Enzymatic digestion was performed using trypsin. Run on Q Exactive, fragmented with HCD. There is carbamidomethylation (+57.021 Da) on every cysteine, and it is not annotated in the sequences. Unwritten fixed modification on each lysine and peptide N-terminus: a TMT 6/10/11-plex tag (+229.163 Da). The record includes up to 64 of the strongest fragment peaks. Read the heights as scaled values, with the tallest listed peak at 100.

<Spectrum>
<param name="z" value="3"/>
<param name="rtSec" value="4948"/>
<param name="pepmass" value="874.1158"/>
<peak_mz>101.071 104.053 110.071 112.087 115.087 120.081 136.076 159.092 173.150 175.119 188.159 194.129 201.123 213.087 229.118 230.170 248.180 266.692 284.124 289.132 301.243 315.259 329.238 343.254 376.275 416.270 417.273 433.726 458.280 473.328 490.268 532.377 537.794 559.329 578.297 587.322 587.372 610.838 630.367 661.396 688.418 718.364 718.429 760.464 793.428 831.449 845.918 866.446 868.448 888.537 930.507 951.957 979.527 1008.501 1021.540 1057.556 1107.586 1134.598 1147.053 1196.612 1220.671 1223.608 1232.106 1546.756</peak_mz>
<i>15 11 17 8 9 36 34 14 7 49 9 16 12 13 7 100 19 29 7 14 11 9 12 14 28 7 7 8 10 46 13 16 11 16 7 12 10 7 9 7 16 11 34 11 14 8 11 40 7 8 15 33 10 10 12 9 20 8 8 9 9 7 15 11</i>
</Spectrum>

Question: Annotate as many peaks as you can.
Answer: {"175.119": "y1", "718.429": "y6", "930.507": "y8", "1134.598": "y10", "1546.756": "y14", "329.238": "b1", "458.280": "b2", "587.322": "b3", "718.364": "b4", "831.449": "b5", "537.794": "b7^2", "845.918": "b13^2", "951.957": "b15^2", "1008.501": "b16^2", "1223.608": "b20^2", "289.132": "y2-17", "1057.556": "b7-17", "301.243": "a1", "559.329": "a3", "284.124": "PGE internal", "104.053": "immonium M", "112.087": "immonium R-17", "120.081": "immonium F", "230.170": "tag ion"}

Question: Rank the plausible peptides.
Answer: VEEMLSRPGEEGFPDLVTVMR (0.99)

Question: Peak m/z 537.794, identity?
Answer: mz=537.794; ion=b7^2; description=the first 7 residues (VEEMLSR), charge 2+

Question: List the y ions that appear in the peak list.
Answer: y1, y6, y8, y10 and y14.

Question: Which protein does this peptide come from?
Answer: Protein phosphatase 1B (PPM1B, I3IX31), residues 332 to 352.